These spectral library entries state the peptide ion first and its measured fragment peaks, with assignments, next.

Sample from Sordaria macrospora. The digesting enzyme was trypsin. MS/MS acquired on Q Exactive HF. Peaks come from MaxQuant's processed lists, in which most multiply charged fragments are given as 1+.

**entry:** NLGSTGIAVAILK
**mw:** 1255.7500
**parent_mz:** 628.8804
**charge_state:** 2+
m/z,intensidad,asignación
87.06,3,a_1
88.04,5,
101.07,3,
110.07,9,
120.08,9,
129.10,12,y_1-18
130.09,5,y_1-17
136.08,11,
141.10,4,
147.11,9,y_1
155.12,11,
157.13,3,
170.06,14,
171.11,4,internal LG
173.13,3,
175.12,4,
181.10,3,
183.11,18,
185.09,4,
187.09,7,
187.14,4,
200.14,100,a_2
201.12,5,
211.11,6,b_2-17
214.16,3,
226.12,4,
228.13,42,b_2
229.12,4,
242.15,4,internal GIA
248.11,3,
249.10,5,
260.20,10,y_2
268.13,4,b_3-17
285.16,7,b_3
355.23,4,internal IAVA
373.28,5,y_3
412.26,3,
435.16,4,
444.32,9,y_4
505.22,4,
506.20,5,
523.22,4,
543.39,6,y_5
558.33,4,
614.42,14,y_6
636.31,4,
639.35,3,
657.36,5,
704.41,3,
717.41,3,
730.44,3,
770.43,3,
784.53,15,y_8
788.41,9,
830.50,3,
885.58,6,y_9
886.57,3,
901.49,3,
972.62,5,y_10
973.60,3,
1011.61,3,
1016.58,3,
1029.63,43,y_11
1152.69,5,
Conf.: 99%

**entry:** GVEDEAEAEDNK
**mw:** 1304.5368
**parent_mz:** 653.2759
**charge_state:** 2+
m/z,intensidad,asignación
101.07,6,
102.06,13,imm(E)
110.07,8,
119.08,5,
129.10,100,a_2
144.07,5,
147.11,6,y_1
157.10,42,b_2
175.12,12,
183.08,4,
189.09,11,
195.08,4,
199.07,13,
201.09,13,
212.10,5,
217.08,13,
226.12,4,
227.07,11,
230.11,15,
244.13,4,y_2-17
245.08,14,
261.16,24,y_2
272.13,10,
274.19,14,
282.11,5,
284.10,5,
286.14,5,b_3
300.12,11,
301.13,21,
316.11,6,internal DEA
342.13,3,
356.11,14,internal EDE-18
374.12,4,internal EDE
376.18,16,y_3
401.17,4,b_4
403.23,11,
427.14,8,
445.16,4,internal EDEA
448.20,7,
505.22,12,y_4
532.73,4,
576.26,31,y_5
615.31,81,
687.30,4,y_6-18
705.31,19,y_6
729.35,11,
730.34,21,
776.35,24,y_7
857.45,7,
859.38,28,
896.45,9,
905.38,11,y_8
969.43,6,
970.42,7,
987.44,8,
1004.52,14,
1010.42,7,
1020.41,24,y_9
1033.51,13,
1088.50,4,
1131.45,9,y_10-18
1149.46,18,y_10
1240.62,5,
1306.69,52,
Conf.: 99%

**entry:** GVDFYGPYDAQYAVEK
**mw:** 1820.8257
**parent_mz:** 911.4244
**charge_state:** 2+
m/z,intensidad,asignación
129.10,25,a_2
136.08,22,imm(Y)
147.11,7,y_1
157.10,19,b_2
175.12,5,
197.13,6,
221.09,4,internal YG
233.09,5,
233.13,5,
235.11,24,internal YA
247.15,8,
258.14,15,y_2-18
263.10,15,internal DF
272.12,73,b_3
275.14,7,
276.16,12,y_2
283.14,17,internal FY-28
289.15,4,
299.14,4,
311.14,6,internal FY
317.15,9,
374.17,9,
375.22,9,y_3
376.15,10,internal PYD
390.17,16,
391.20,23,a_4
396.16,6,
419.19,13,b_4
426.17,6,internal DFY
433.17,7,internal GPYD
435.19,6,
446.26,15,y_4
447.19,7,internal PYDA
483.19,15,internal DFYG
504.21,4,
509.24,8,
537.24,10,
540.21,5,
549.23,4,
554.26,10,a_5
575.25,8,internal PYDAQ
582.25,5,b_5
609.33,22,y_5
632.27,6,
737.39,7,y_6
795.33,6,
808.42,17,y_7
809.36,6,
843.39,4,
866.38,6,
908.42,5,
923.45,18,y_8
927.55,4,
947.42,5,
965.44,9,
1037.46,4,
1086.51,9,y_9
1183.56,70,y_10
1214.63,10,
1222.57,6,y_11-18
1240.59,100,y_11
1312.68,7,
1403.65,35,y_12
1822.91,7,
Conf.: 99%